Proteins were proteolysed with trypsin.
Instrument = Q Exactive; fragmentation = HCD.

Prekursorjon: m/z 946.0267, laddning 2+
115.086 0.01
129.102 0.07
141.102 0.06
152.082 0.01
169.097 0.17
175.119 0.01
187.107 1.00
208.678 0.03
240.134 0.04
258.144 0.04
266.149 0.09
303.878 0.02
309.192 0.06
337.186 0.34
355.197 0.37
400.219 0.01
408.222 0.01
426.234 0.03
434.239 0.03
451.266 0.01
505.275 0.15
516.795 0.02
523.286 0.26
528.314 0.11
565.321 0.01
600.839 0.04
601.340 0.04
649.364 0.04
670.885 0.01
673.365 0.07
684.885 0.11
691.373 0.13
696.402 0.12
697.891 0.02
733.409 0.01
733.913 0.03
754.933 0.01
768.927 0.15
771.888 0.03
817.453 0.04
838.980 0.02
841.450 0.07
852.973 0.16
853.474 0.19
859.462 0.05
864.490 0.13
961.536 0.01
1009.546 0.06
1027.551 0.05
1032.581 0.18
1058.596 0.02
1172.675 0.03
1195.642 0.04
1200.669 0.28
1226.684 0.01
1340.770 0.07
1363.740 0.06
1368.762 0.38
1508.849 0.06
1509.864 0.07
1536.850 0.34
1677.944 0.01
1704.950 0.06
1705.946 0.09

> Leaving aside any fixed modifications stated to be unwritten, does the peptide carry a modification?
No modification to report.

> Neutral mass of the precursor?
By the relation M = (m/z − 1.00728) × 2, M is 1890.039 Da.

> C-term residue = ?
The residue is alanine (A).

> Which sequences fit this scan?
#1 KEAAKPAPAPAPAPAPAPAPA, confident

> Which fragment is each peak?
[(187.107, "y2"), (1368.762, "b15"), (355.197, "y4"), (337.186, "y4-H2O"), (1536.850, "b17"), (1200.669, "b13"), (523.286, "y6"), (853.474, "b19++ isotope"), (1032.581, "b11"), (169.097, "y2-H2O"), (852.973, "b19++"), (768.927, "b17++"), (505.275, "internal PAPAPA"), (864.490, "b9"), (691.373, "y8"), (696.402, "b7"), (528.314, "b5"), (684.885, "b15++"), (266.149, "internal PAP"), (1705.946, "b19 isotope"), (1340.770, "a15"), (1509.864, "a17 isotope"), (1508.849, "a17"), (1704.950, "b19"), (1363.740, "y16"), (859.462, "y10"), (1027.551, "y12"), (601.340, "b13++ isotope"), (258.144, "b2"), (817.453, "b18++"), (600.839, "b13++"), (649.364, "b14++"), (1195.642, "y14"), (240.134, "b2-H2O"), (426.234, "y5"), (434.239, "internal PAPAP"), (1172.675, "a13"), (516.795, "b11++"), (733.409, "b16++"), (961.536, "b10"), (565.321, "b12++"), (400.219, "b4")]